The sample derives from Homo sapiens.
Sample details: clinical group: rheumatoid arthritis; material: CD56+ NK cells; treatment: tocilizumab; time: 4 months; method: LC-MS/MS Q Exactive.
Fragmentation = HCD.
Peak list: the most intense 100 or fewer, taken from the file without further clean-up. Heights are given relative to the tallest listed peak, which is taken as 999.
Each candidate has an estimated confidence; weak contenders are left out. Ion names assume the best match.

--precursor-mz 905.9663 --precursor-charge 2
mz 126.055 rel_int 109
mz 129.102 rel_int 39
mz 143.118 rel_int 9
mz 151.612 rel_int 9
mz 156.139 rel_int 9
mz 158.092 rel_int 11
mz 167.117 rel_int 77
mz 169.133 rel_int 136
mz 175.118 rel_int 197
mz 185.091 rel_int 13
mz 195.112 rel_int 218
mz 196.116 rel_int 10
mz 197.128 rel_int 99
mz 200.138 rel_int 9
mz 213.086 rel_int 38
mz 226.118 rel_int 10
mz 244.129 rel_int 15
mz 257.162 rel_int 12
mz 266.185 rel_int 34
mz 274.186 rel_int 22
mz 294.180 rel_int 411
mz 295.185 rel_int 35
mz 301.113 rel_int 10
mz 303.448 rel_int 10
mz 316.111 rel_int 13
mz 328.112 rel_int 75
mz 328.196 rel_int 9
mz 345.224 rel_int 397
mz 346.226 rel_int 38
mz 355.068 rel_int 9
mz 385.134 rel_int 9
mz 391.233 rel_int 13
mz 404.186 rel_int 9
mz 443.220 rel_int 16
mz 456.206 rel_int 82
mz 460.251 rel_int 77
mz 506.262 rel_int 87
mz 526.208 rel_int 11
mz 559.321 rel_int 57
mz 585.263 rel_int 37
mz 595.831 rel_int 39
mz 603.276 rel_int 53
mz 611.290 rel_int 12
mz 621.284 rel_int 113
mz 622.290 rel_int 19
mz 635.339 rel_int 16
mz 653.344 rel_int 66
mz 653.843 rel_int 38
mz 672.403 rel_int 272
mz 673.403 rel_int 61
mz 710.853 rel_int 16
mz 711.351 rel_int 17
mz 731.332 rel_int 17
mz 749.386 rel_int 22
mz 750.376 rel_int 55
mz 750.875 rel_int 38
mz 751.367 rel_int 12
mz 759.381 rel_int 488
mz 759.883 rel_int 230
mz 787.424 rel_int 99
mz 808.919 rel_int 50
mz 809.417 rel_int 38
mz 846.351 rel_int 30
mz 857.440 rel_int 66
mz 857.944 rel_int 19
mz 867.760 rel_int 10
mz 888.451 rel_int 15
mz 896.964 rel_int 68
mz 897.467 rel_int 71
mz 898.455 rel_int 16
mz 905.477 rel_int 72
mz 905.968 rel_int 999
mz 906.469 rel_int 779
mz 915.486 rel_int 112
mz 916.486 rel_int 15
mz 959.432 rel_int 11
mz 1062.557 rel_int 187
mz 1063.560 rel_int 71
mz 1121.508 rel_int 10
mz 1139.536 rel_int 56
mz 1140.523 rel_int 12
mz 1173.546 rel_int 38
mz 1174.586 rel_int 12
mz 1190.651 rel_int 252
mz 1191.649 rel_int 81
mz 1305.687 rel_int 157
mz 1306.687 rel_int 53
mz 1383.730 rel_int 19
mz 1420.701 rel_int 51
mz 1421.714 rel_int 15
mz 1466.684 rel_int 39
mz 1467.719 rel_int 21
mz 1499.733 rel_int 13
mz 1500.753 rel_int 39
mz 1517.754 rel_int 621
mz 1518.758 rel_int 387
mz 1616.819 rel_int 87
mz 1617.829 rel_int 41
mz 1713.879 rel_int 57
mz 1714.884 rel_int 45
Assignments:
158.09: y1-17
167.12: a2
169.13: internal-PV-28
175.12: y1
185.09: internal-PD-28
195.11: b2
196.12: b2 isotope
197.13: internal-PV
213.09: internal-PD
244.13: internal-DK
257.16: y2-17
266.19: a3
274.19: y2
294.18: b3
295.19: b3 isotope
328.11: internal-PDD
328.20: y3-17
345.22: y3
346.23: y3 isotope
391.23: b4
443.22: y4-17
456.21: internal-PDDK
460.25: y4
506.26: b5
559.32: y5
595.83: y10^2
603.28: b6-18
621.28: b6
622.29: b6 isotope
653.34: y11^2
653.84: y11^2 isotope
672.40: y6
673.40: y6 isotope
710.85: y12^2
711.35: y12^2 isotope
731.33: internal-PDDKFQ
749.39: b7
750.38: y13-18^2
750.88: y13-18^2 isotope
759.38: y13^2
759.88: y13^2 isotope
787.42: y7
808.92: y14^2
809.42: y14^2 isotope
857.44: y15^2
857.94: y15^2 isotope
896.96: parent-18^2
897.47: parent-18^2 isotope
898.46: y8-17
905.97: parent^2
906.47: parent^2 isotope
915.49: y8
916.49: y8 isotope
1062.56: y9
1063.56: y9 isotope
1139.54: b10
1190.65: y10
1191.65: y10 isotope
1305.69: y11
1306.69: y11 isotope
1420.70: y12
1421.71: y12 isotope
1499.73: y13-18
1517.75: y13
1518.76: y13 isotope
1616.82: y14
1617.83: y14 isotope
1713.88: y15
1714.88: y15 isotope
Peptide: PPVPDDKFQDLVDAVR
How sure: high, 99%
Modified residues: none
Elemental formula: C81H127N21O26
Monoisotopic mass: 1809.9261 Da
Intensity explained: 92%
Taxon: Homo sapiens
Measured neutral mass: 1809.918 Da